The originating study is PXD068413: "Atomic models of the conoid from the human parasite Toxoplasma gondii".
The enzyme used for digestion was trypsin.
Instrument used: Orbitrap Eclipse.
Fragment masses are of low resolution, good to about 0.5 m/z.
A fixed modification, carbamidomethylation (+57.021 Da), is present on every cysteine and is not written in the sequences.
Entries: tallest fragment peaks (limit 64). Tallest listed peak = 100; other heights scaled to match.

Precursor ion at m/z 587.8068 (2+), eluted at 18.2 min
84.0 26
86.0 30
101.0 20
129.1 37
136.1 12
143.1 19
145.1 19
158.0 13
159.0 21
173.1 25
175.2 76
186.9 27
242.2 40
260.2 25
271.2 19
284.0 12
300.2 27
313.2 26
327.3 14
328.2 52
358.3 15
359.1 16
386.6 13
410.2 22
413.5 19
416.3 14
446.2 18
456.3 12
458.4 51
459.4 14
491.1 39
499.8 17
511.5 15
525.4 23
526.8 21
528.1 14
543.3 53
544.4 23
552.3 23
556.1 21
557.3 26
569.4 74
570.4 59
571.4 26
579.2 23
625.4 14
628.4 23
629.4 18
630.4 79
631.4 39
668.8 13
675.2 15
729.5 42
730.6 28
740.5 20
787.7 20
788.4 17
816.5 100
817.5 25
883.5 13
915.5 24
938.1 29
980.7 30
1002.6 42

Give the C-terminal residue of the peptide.
The residue is arginine (R).

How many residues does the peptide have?
It contains 12 residues.

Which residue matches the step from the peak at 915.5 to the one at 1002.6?
Observed difference: 87.1. Matching residue: serine (S). Residue mass: 87.0.

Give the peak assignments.
- 175.2: y1
- 543.3: y5
- 630.4: y6
- 729.5: y7
- 816.5: y8
- 915.5: y9
- 458.4: y9^2
- 1002.6: y10
- 173.1: b2
- 260.2: b3
- 242.2: b3-H2O
- 145.1: a2
- 788.4: a9
- 359.1: y3 or b4
- 446.2: b5 or y4
- 544.4: y5 M+1
- 631.4: y6 M+1
- 817.5: y8 M+1

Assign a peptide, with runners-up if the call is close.
TASVSVSPSPSR, probability 99%